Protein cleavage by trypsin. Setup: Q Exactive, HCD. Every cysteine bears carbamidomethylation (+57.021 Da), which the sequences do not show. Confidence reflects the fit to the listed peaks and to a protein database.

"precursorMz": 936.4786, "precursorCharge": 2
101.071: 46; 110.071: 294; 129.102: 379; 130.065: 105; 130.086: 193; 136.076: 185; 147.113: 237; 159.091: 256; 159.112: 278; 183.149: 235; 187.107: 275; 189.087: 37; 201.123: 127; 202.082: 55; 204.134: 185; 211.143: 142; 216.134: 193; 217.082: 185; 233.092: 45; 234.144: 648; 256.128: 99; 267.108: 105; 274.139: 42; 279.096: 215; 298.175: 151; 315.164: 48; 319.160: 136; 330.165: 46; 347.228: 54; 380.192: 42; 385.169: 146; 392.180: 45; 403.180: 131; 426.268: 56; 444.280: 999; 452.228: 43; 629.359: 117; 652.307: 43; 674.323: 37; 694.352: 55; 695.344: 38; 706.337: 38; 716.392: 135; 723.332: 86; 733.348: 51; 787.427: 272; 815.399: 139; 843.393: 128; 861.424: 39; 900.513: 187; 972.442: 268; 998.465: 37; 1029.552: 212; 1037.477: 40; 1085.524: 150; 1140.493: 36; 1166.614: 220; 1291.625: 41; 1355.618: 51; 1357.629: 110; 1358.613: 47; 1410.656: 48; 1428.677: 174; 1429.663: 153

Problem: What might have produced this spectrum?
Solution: YDLSNLHEIASGGAPLSK (very high)

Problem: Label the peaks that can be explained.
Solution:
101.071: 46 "?"; 110.071: 294 "Imm-H"; 129.102: 379 "y1-H2O"; 130.065: 105 "?"; 130.086: 193 "y1-NH3"; 136.076: 185 "Imm-Y"; 147.113: 237 "y1"; 159.091: 256 "?"; 159.112: 278 "?"; 183.149: 235 "int PL-CO"; 187.107: 275 "?"; 189.087: 37 "?"; 201.123: 127 "int LS"; 202.082: 55 "int SN"; 204.134: 185 "?"; 211.143: 142 "int PL"; 216.134: 193 "y2-H2O"; 217.082: 185 "?"; 233.092: 45 "?"; 234.144: 648 "y2"; 256.128: 99 "?"; 267.108: 105 "int HE"; 274.139: 42 "?"; 279.096: 215 "b2"; 298.175: 151 "int PLS"; 315.164: 48 "int LSN"; 319.160: 136 "?"; 330.165: 46 "?"; 347.228: 54 "y3"; 380.192: 42 "int LHE"; 385.169: 146 "?"; 392.180: 45 "b3"; 403.180: 131 "?"; 426.268: 56 "y4-H2O"; 444.280: 999 "y4"; 452.228: 43 "?"; 629.359: 117 "y7"; 652.307: 43 "?"; 674.323: 37 "?"; 694.352: 55 "?"; 695.344: 38 "?"; 706.337: 38 "b6"; 716.392: 135 "y8"; 723.332: 86 "?"; 733.348: 51 "?"; 787.427: 272 "y9"; 815.399: 139 "a7"; 843.393: 128 "b7"; 861.424: 39 "?"; 900.513: 187 "y10"; 972.442: 268 "b8"; 998.465: 37 "?"; 1029.552: 212 "y11"; 1037.477: 40 "?"; 1085.524: 150 "b9"; 1140.493: 36 "?"; 1166.614: 220 "y12"; 1291.625: 41 "?"; 1355.618: 51 "?"; 1357.629: 110 "b13"; 1358.613: 47 "?"; 1410.656: 48 "b14-H2O"; 1428.677: 174 "b14"; 1429.663: 153 "?"